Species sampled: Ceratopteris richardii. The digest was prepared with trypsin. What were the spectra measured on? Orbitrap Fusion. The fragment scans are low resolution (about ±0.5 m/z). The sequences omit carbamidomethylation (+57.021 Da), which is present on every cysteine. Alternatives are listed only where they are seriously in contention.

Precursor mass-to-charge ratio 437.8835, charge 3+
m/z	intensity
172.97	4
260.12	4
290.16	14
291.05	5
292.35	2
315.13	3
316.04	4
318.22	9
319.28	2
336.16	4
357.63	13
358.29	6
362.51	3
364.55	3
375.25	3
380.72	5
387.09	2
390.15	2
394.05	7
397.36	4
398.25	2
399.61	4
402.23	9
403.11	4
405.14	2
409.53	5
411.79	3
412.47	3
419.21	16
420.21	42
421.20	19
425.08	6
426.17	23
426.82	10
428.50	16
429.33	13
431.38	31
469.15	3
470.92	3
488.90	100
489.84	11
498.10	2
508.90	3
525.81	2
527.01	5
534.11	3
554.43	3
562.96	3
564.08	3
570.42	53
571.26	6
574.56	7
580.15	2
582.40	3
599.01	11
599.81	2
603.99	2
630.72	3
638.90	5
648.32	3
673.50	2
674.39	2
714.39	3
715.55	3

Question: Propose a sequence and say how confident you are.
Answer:
- DGYDFGFLHIK: very strong, 99%

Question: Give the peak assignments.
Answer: 260.12 [y(2)] | 397.36 [y(3)] | 714.39 [y(6)] | 357.63 [y(6)^2] | 431.38 [y(7)^2] | 488.90 [y(8)^2] | 570.42 [y(9)^2] | 599.01 [y(10)^2] | 172.97 [b(2)] | 336.16 [b(3)] | 318.22 [b(3)-H2O]

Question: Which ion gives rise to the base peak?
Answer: You are looking at y(8)^2 at m/z 488.90, which corresponds to the last 8 residues (DFGFLHIK), charge 2+.

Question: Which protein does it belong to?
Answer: Metalloenzyme domain-containing protein (KP509_01G061700, A0A8T2VGV0), residues 328 to 338.

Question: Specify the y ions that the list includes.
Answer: y2, y3, y6, y7, y8, y9 and y10.

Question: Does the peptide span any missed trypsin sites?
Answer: Zero missed sites.